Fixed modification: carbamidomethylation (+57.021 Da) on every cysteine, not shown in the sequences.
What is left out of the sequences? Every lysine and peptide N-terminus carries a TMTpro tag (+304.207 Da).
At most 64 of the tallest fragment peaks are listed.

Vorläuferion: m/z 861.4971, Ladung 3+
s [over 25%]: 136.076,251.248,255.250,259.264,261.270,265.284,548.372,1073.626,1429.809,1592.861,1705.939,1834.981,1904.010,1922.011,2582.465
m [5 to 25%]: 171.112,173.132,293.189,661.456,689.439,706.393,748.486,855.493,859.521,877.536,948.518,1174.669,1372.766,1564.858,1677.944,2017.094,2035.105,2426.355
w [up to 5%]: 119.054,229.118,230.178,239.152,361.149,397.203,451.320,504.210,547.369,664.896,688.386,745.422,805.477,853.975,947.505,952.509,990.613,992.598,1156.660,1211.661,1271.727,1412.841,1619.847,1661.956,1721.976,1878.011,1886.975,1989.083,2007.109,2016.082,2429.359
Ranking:
1. RLDGLVDTPTGYIESLPK [99%]
Modified residues: only the fixed ones | Theoretical neutral mass: 2581.4612 Da | Precursor mass error: +3.2 ppm | Neutral mass: 2581.469 Da | Cleavage: one end was not made by the enzyme | Stretches of unproven order: R1-L5, V6-D7
Marked peaks:
| m/z | ion |
|---|---|
| 2582.465 | prec |
| 548.372 | y2 |
| 1592.861 | b12 |
| 1922.011 | b15 |
| 1834.981 | b14 |
| 1429.809 | b11 |
| 1073.626 | b7 |
| 136.076 | immonium Y |
| 1705.939 | b13 |
| 1904.010 | b15-H2O |
| 2035.105 | b16 |
| 877.536 | y5 |
| 748.486 | y4 |
| 1564.858 | a12 |
| 2017.094 | b16-H2O |
| 855.493 | prec-H2O+++ |
| 171.112 | int. GL |
| 1174.669 | b8 |
| 1372.766 | b10 |
| 1677.944 | a13 |
| 706.393 | b11-H2O++ |
| 661.456 | y3 |
| 859.521 | b5 |
| 451.320 | y1 |
| 952.509 | b15-H2O++ |
| 990.613 | y6 |
| 1156.660 | b8-H2O |
| 2007.109 | a16 |
| 1271.727 | b9 |
| 229.118 | int. LD |

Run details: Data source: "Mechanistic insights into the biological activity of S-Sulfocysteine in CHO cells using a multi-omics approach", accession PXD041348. The sample was taken from Cricetulus griseus. Digestion of the proteins employed trypsin. Analysis was carried out on timsTOF Pro.